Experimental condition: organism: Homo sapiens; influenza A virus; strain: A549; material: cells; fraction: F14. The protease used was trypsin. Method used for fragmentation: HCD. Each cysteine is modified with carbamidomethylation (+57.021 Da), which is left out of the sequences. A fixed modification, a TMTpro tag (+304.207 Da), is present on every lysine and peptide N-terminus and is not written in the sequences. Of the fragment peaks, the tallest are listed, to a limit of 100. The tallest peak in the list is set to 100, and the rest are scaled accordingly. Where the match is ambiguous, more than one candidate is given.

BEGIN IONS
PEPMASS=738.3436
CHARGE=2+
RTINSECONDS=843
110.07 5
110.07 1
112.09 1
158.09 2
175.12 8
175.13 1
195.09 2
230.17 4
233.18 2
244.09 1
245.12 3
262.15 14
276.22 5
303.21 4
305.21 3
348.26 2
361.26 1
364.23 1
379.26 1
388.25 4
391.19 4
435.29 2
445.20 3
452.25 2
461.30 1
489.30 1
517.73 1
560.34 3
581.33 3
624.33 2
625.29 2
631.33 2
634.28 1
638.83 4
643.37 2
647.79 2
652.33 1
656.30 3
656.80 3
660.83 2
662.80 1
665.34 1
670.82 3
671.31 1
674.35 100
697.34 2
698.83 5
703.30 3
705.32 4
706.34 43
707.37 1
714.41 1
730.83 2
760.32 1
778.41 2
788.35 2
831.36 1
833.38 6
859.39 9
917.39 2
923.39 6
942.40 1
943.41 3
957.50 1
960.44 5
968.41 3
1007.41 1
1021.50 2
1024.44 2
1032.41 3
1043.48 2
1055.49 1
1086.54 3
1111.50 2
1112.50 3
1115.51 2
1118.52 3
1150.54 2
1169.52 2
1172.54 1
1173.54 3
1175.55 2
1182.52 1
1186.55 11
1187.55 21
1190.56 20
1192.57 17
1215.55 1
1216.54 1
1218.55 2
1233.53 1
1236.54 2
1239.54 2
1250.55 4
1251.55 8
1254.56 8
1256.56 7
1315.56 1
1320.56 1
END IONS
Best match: M(ox)TAM(ox)ANEESR, probability 90%
Modified residues: oxidation on M1 and oxidation on M4
Chemical formula: C51[13C]7H99N15[15N]2O23S2
Cleavages seen: 8 of 9
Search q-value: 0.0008
From protein: Coiled-coil domain-containing protein 93 (CCDC93, Q567U6)
Residues: 260-269
Protein's organism: Homo sapiens
Observed mass: 1474.673 Da
Explained peaks:
112.09 imm(R-17)
158.09 y1-17
175.12 y1
245.12 y2-17
262.15 y2
305.21 tag ion
391.19 y3
452.25 b1
489.30 b2-64
560.34 b3-64
624.33 b3
634.28 y5
705.32 y6
706.34 prec-64^2
707.37 b4-64
778.41 b5-64
788.35 y7-64
859.39 y8-64
923.39 y8
960.44 y9-64
1007.41 y9-17
1021.50 b7-64
1024.44 y9
1150.54 b8-64